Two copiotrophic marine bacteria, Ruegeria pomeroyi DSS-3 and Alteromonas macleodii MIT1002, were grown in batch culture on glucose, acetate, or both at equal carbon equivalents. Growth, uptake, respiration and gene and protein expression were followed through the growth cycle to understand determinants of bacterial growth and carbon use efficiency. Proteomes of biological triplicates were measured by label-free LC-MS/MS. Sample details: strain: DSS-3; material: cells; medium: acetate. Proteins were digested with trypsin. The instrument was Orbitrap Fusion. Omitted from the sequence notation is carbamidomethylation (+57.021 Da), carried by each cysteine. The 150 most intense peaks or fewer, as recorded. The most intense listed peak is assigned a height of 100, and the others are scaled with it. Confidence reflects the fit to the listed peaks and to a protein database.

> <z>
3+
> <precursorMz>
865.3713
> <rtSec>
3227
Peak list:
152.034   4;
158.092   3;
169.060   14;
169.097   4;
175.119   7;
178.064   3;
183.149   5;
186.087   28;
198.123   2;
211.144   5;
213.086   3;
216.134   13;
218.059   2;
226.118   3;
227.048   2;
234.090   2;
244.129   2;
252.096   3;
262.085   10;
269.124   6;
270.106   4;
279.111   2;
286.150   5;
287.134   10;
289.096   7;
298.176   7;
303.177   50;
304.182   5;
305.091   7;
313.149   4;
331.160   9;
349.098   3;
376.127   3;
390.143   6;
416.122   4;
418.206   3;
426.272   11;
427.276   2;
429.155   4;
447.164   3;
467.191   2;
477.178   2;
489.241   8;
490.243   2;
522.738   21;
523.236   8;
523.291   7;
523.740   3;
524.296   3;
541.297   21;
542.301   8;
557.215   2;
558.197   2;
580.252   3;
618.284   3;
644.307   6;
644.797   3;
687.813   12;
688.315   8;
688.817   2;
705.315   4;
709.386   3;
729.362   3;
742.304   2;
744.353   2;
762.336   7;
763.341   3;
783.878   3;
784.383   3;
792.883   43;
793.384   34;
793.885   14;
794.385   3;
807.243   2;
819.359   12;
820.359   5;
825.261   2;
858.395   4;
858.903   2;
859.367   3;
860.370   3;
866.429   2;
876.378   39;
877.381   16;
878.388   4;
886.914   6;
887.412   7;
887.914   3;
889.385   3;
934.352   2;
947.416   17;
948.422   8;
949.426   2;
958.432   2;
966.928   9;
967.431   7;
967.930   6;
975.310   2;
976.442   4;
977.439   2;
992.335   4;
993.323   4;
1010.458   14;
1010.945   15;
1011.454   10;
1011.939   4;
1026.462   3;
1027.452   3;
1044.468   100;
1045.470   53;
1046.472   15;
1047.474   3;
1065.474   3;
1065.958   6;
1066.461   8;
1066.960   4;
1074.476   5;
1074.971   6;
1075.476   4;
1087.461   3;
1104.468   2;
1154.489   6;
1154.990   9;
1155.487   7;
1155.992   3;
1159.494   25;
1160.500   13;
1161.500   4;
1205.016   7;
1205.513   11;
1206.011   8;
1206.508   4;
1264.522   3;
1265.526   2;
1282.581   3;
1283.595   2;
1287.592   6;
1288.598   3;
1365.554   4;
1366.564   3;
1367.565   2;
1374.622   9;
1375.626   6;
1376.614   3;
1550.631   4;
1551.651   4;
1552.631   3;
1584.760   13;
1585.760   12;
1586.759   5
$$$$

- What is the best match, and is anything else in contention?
  GQTCQSCGMPLSKDPAGGGSEADGAR
Probability correct: 0.99

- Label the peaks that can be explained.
  y12 (1044.468), y12 13C (1045.470), y3 (303.177), y17(2+) (792.883), y10 (876.378), y17(2+) 13C (793.384), b2 (186.087), y13 (1159.494), internal PLSKD (541.297), y12(2+) (522.738), y11 (947.416), y10 13C (877.381), y12 13C2 (1046.472), y17(2+) 13C2 (793.885), b2-17 (169.060), y13 13C (1160.500), y17 (1584.760), internal SK (216.134), y15(2+) (687.813), y9 (819.359), y17 13C (1585.760), y24(2+) 13C (1205.513), internal PLSK (426.272), b3 (287.134), internal TC (262.085), y20(2+) (966.928), y23(2+) 13C (1154.990), y15 (1374.622), internal SKD (331.160), y5 (489.241), y15(2+) 13C (688.315), y24(2+) 13C2 (1206.011), y11 13C (948.422), y22-17(2+) 13C (1066.461), internal PLSKD 13C (542.301), y12(2+) 13C (523.236), y24(2+) (1205.016), y1 (175.119), internal CQ (289.096), y23(2+) 13C2 (1155.487), y20(2+) 13C (967.431), y19(2+) 13C (887.412), internal PLS (298.176), y8 (762.336), internal SCG (305.091), y22-17(2+) (1065.958), b3-18 (269.124), y23(2+) (1154.489), internal QTC (390.143), y15 13C (1375.626), y19(2+) (886.914), y14 (1287.592), y22(2+) 13C (1074.971), y20(2+) 13C2 (967.930), internal PL-28 (183.149), y17 13C2 (1586.759), y9 13C (820.359), y3-17 (286.150), y3 13C (304.182), internal PL (211.144), y22(2+) (1074.476), b4-18 (429.155), y24(2+) 13C3 (1206.508), b3-17 (270.106), b14 (1550.631), b9-17 (993.323), y10 13C2 (878.388), y7 (705.315), internal PA (169.097), b9-18 (992.335), y22-17(2+) 13C2 (1066.960), y22(2+) 13C2 (1075.476), y13 13C2 (1161.500), y18(2+) (858.395), internal SKD-18 (313.149), internal CQS (376.127), internal DP (213.086), y19(2+) 13C2 (887.914), y17(2+) 13C3 (794.385), y14 13C (1288.598), internal PAG (226.118), y23(2+) 13C3 (1155.992), a2 (158.092), y4 (418.206), y12 13C3 (1047.474), y6 (618.284), y8 13C (763.341), b4 (447.164), internal CGM (349.098), y12(2+) 13C2 (523.740), y17-18(2+) (783.878), y17-18(2+) 13C (784.383), precursor-18(3+) (859.367), y12-18 (1026.462), y22-18(2+) (1065.474), y13(2+) (580.252), internal TCQS (477.178), internal TC-28 (234.090), internal PLSK 13C (427.276), y15(2+) 13C2 (688.817), y16(2+) (744.353), internal SK-18 (198.123), internal CG (218.059), b5-18 (557.215), y11 13C2 (949.426), internal KD (244.129), b5-17 (558.197), y18(2+) 13C (858.903), y5 13C (490.243)

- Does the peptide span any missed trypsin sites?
  Uncut after K13; total 1.

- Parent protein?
  Putative zinc ribbon domain-containing protein (SPO0961, Q5LUU1, Ruegeria pomeroyi), residues 2 to 27.

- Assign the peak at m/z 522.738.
  You are looking at y12(2+) at m/z 522.738, which corresponds to the last 12 residues (PAGGGSEADGAR), charge 2+.